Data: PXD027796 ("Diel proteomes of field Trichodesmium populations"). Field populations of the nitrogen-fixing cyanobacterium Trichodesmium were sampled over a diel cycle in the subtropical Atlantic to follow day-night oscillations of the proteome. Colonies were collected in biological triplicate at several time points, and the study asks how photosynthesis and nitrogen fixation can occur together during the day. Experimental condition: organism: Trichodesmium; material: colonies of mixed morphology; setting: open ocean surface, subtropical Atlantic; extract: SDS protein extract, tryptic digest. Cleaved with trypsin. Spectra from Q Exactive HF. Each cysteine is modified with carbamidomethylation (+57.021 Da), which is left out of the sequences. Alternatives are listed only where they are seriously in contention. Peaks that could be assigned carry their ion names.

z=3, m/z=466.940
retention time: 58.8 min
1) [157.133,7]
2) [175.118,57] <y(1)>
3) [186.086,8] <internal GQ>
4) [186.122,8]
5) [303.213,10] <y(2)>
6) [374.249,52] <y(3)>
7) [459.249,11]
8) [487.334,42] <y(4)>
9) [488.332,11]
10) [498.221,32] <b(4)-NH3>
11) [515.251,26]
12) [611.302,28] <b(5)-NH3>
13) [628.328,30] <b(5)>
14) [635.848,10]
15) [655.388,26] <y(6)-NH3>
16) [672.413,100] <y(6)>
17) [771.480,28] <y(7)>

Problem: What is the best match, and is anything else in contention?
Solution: KEEQLVGQIAKR - secure

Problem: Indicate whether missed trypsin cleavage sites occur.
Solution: Yes: after K1 and K11 (2 in all).

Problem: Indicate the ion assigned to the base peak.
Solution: m/z 672.413 is y(6): the last 6 residues (GQIAKR), charge 1+.

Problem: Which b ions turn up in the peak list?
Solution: b5.

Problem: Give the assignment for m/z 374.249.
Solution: The ion y(3) accounts for m/z 374.249: the last 3 residues (AKR), charge 1+.